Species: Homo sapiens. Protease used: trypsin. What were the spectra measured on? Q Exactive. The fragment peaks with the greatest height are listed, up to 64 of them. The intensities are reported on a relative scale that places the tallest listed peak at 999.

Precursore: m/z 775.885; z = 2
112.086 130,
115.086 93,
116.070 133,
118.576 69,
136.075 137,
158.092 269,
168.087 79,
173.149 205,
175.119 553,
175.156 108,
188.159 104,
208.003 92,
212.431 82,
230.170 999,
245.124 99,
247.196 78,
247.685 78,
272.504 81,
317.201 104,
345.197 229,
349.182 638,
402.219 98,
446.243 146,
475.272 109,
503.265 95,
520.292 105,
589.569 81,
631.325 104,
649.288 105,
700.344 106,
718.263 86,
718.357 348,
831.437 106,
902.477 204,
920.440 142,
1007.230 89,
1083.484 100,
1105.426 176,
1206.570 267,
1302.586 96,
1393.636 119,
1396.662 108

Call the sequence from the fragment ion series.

At charge 2+, a precursor m/z of 775.885 gives a neutral mass of 1549.755 Da.

Series: y; read from: C-terminus; start: water plus a proton (19.018):
y1 175.119: +156.101 = R
y3 349.182: +174.063 = possibly S + S
y(n) 649.288: +300.106 = a gap that could be H + Y, or N + W
y(n) 920.440: +271.152 = a gap, not read here
y(n) 1206.570: +286.130 = a gap, not read here
From the final y ion to the whole peptide (MH+): 344.19 = D with the terminal +229.16

The b ions, taken from the N-terminus, build up from a proton (1.007):
b1 345.197: +344.190 = D with the terminal +229.16
b2 402.219: +57.022 = G
b3 503.265: +101.046 = T
b4 631.325: +128.060 = Q
b5 718.357: +87.032 = S
b6 831.437: +113.080 = L/I
b7 902.477: +71.040 = A

Partial sequence: [TMT6plex]-DGTQSLA[300.106 Da][174.063 Da]R. Each L may be isoleucine.

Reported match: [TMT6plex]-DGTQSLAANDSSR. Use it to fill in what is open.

AND accounts for the 300.106 gap (calc. 300.107).
SS accounts for the 174.063 gap (calc. 174.064).
Calculated mass 1549.754 Da; observed 1549.755 Da.

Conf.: high, 99%
Peak assignments: 112.086 = imm R-NH3 | 158.092 = y1-NH3 | 175.119 = y1 | 230.170 = cleaved tag | 245.124 = y2-NH3 | 317.201 = a1 | 345.197 = b1 | 349.182 = y3 | 402.219 = b2 | 475.272 = a3 | 503.265 = b3 | 631.325 = b4 | 649.288 = y6 | 700.344 = b5-H2O | 718.357 = b5 | 831.437 = b6 | 902.477 = b7 | 920.440 = y9 | 1206.570 = y12